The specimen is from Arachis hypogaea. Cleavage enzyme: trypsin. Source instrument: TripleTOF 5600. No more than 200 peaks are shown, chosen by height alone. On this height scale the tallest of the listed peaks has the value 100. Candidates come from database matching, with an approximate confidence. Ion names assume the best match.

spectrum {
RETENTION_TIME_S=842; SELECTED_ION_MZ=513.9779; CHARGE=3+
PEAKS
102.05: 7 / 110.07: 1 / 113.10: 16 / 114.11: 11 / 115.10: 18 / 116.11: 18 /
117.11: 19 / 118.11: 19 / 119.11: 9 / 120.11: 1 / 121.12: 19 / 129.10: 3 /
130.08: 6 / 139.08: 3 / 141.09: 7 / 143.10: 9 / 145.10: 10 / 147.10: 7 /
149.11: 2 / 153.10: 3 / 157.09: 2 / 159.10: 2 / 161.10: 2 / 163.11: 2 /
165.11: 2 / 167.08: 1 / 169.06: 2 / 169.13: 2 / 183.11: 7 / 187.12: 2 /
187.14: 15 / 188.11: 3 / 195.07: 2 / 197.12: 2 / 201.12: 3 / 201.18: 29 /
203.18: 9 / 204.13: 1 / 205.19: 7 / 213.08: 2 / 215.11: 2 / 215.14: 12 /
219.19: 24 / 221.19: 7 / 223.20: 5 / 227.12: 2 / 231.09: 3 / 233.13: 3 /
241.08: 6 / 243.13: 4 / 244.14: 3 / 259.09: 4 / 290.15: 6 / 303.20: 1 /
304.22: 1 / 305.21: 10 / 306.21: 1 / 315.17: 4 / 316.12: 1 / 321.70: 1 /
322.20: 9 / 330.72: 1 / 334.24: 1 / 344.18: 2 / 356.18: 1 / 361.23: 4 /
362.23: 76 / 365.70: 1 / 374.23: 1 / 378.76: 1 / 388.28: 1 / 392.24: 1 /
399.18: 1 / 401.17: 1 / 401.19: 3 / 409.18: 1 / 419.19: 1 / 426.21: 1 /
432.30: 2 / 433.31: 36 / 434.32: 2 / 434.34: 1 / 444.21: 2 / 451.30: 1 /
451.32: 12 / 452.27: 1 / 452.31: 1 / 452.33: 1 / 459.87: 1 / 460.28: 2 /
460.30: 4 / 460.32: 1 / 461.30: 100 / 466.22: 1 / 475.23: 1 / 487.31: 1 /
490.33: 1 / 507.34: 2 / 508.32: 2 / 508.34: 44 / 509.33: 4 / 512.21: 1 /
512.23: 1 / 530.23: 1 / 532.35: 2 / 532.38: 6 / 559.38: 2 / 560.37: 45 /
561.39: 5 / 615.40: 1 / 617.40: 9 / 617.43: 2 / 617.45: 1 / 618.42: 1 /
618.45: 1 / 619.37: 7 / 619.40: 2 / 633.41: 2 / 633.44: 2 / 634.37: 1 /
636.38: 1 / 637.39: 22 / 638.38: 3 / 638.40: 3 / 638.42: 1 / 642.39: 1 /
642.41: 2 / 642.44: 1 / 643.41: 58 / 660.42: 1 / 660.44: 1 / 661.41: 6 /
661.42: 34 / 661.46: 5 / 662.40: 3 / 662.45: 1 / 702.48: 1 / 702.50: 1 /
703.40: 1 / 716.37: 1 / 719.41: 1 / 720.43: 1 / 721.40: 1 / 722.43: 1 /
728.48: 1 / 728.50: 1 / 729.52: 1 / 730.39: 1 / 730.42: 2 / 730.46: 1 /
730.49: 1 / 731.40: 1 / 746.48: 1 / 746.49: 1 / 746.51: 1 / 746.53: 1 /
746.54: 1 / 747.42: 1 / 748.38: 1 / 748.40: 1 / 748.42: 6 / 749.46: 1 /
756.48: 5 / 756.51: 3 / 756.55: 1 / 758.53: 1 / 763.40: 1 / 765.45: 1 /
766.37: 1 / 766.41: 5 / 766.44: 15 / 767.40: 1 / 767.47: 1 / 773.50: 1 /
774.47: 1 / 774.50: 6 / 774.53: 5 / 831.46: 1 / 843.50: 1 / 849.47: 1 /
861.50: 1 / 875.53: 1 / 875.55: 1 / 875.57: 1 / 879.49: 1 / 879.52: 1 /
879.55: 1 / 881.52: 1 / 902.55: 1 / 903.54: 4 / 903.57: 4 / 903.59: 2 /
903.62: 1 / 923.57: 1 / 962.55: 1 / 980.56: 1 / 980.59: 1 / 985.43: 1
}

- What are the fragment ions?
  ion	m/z
y1	451.32
y2	508.34
y3	637.39
y4	766.44
y5	879.52
y6	980.56
b1	362.23
b2	461.30
b3	560.37
b4	661.42
b5	774.50
b6	903.54
y3-H2O	619.37
y4-H2O	748.42
y5-H2O	861.50
y6-H2O	962.55
b4-H2O	643.41
b5-H2O	756.48
a1	334.24
a2	433.31
a3	532.38
a5	746.51
a6	875.55
EE internal	259.09
EEG internal	316.12
TLE internal	344.18
tag reporter	113.10
tag reporter	114.11
tag reporter	115.10
tag reporter	116.11
tag reporter	117.11
tag reporter	118.11
tag reporter	119.11
tag reporter	120.11
tag reporter	121.12

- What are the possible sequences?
  (itraq8)-GVVTLEEGK(itraq8)
ID confidence: 99%

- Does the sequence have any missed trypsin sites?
  Missed sites: 0.

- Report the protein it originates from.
  RuBisCO large subunit-binding protein subunit beta (Ahy_A07g036958, A0A445CHG7), residues 229 to 237; number of other genes with the same peptide: 3.

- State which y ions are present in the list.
  y1, y2, y3, y4, y5 and y6.

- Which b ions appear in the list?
  b1, b2, b3, b4, b5 and b6.